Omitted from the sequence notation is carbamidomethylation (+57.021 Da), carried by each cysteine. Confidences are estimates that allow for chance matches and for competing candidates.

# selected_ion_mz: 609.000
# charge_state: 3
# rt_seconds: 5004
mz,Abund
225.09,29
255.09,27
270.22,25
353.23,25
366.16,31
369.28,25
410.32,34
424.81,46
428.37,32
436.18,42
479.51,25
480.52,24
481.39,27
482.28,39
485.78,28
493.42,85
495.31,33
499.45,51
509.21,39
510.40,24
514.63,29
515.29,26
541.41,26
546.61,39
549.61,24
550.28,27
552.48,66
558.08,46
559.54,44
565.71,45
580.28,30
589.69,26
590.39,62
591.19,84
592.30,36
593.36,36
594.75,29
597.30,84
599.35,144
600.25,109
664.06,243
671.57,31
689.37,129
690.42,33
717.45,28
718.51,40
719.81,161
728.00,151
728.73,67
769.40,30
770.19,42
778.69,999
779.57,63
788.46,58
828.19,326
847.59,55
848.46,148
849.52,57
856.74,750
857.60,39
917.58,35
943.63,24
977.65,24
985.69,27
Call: IGVTQIVEHPSLDAAFK [very high]
Mods: none; Bond coverage: 8 of 16; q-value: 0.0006; Order not fixed by the main ion series: I6-E8, P10-D13, A14-K17
Annotation:
mz,ion
270.22,b3+
353.23,b4-H2O+
424.81,y8++
436.18,y4+
493.42,y9++
664.06,y12++
728.00,y13++
778.69,y14++
828.19,y15++
848.46,y8+
849.52,y8+ M+1
856.74,y16++
977.65,b9+

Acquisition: The sample was prepared from Thermaerobacillus caldiproteolyticus. The sample: strain: 1A02591; material: culture supernatant (secretome); medium: casein medium (0.3% casein, 0.2% yeast extract, artificial seawater, pH 7.5); time: 12 h growth at 55°C; extract: TCA/acetone precipitated proteins, trypsin digest; genome: JAEILW000000000. Enzyme: trypsin. The mass spectrometer used was LTQ Orbitrap Elite, with CID as the fragmentation method. MS2 resolution: low (0.5 m/z tolerance).